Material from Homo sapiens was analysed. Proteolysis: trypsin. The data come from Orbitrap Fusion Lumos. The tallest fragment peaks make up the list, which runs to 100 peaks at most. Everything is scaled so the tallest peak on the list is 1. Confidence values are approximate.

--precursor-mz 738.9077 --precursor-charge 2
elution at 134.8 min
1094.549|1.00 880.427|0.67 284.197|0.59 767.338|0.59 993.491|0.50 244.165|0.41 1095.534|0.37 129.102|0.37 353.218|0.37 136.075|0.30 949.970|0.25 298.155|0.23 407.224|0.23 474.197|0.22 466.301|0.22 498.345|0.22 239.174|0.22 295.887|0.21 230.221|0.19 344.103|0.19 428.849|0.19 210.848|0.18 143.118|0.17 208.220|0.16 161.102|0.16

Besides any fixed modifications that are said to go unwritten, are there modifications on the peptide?
No reportable modification.

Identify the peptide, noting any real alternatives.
{"IGIVTILMNDYPK": "high"}

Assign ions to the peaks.
y2 +PK 244.165 | y3 +Y 407.224 | y6 +MND 767.338 | y7 +L 880.427 | y8 +I 993.491 | y9 +T 1094.549 | b3 +IGI 284.197 | y1-H2O 129.102 | b5-H2O 466.301 | a2 143.118 | imm Y 136.075

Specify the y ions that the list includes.
y2, y3, y6, y7, y8 and y9.